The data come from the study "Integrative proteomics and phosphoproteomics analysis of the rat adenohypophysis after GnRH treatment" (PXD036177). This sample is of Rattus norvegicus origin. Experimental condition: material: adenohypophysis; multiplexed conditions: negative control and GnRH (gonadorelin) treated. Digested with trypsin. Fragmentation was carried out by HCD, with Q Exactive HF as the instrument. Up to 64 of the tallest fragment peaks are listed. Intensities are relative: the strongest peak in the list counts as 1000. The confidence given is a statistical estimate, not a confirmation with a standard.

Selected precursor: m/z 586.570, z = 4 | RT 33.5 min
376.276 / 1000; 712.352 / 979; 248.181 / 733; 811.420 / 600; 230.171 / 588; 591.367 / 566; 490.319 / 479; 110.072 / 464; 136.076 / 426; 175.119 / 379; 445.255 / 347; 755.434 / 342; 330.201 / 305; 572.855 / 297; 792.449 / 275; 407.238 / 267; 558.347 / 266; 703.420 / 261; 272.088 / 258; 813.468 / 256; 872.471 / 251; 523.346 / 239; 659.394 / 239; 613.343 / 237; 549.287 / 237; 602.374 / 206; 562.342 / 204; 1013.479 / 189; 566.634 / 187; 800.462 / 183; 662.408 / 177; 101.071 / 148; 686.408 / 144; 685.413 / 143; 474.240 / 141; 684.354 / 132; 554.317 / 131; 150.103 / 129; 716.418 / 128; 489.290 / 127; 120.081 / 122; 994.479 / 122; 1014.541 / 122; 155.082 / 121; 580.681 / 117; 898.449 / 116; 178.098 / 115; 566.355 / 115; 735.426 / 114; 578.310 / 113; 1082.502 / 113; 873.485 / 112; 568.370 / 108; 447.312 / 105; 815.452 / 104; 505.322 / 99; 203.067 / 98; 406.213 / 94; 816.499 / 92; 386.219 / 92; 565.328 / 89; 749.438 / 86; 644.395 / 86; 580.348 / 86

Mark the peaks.
376.28 y1+, 230.17 intact tag, 330.20 y4++, 407.24 y6++, 703.42 b5+, 813.47 y6+, 659.39 y4+, 602.37 b4+, 562.34 y3+, 101.07 Imm-Q, 685.41 b5-H2O+, 716.42 y5+, 489.29 b3+, 505.32 y2+, 816.50 b6+

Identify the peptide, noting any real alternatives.
[TMT6plex]-TSAITLGSAQAGQDPGPGEK[TMT6plex] [0.99]

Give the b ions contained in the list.
b3, b4, b5 and b6.

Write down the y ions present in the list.
y1, y2, y3, y4, y5 and y6.